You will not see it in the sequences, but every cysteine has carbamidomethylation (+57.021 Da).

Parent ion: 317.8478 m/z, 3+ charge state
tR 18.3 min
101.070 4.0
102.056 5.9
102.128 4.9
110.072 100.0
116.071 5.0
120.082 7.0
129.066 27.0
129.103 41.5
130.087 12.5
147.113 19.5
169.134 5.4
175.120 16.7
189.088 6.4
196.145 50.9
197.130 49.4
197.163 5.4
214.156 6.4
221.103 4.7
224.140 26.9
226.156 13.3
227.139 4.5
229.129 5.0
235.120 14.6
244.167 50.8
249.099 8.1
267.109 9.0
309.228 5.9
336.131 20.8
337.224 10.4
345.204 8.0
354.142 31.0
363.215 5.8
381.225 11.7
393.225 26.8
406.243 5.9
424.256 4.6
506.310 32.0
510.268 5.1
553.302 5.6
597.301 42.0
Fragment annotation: 101.070 a1, 102.056 immonium E, 110.072 immonium H, 129.103 y1-H2O, 130.087 y1-NH3, 147.113 y1, 214.156 a2, 224.140 b2-H2O, 226.156 y2-H2O, 227.139 y2-NH3, 235.120 int. HP, 244.167 y2, 249.099 int. EH-H2O, 267.109 int. EH, 336.131 int. SEH-H2O, 337.224 b3-H2O, 354.142 int. SEH, 363.215 y3-H2O, 381.225 y3, 424.256 b4-H2O, 510.268 y4, 553.302 b5-H2O, 597.301 y5
Assignment: QIISEHPK
ID confidence: confident
Also possible: none found
PTMs: none | Molecular formula: C42H70N12O13 | Theoretical neutral mass: 950.5185 Da | Intensity explained: 63% | Bond coverage: 5 of 7 | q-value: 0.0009 | From protein: Phenylalanine--tRNA ligase beta subunit (pheT, A0A0B7GSH2)

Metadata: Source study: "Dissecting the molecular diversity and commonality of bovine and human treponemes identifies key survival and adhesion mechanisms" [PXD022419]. Sample details: material: cell pellet. Digestion: trypsin. The instrument in this experiment was Q Exactive.